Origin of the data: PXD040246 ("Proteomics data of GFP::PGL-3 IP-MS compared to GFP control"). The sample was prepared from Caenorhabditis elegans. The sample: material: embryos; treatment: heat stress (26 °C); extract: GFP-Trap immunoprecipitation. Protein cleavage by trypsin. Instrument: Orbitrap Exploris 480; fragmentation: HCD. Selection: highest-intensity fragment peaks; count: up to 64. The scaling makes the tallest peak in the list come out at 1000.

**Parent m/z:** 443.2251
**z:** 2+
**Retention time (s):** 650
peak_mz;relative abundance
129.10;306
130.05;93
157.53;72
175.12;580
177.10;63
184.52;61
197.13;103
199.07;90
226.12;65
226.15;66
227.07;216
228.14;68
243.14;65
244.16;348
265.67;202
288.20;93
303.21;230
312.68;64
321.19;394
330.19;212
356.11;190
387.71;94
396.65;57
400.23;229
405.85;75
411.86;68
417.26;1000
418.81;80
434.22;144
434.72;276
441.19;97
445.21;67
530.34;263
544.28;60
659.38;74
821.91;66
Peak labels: 175.12 is y1 | 199.07 is a2 | 227.07 is b2 | 228.14 is int VQ | 265.67 is y4++ | 303.21 is y2 | 321.19 is y5-H2O++ | 330.19 is y5++ | 356.11 is b3 | 387.71 is y6++ | 434.22 is p-H2O++ | 530.34 is y4 | 659.38 is y5
Top candidate: [Gln->pyro-Glu]-QDEVQKR (prob. 0.98)
Elemental formula: C36H60N12O14
Precursor error: +0.5 ppm
Intensity explained: 44%
Bond coverage: 5 of 6
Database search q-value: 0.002
Species: Caenorhabditis elegans
Observed mass: 884.436 Da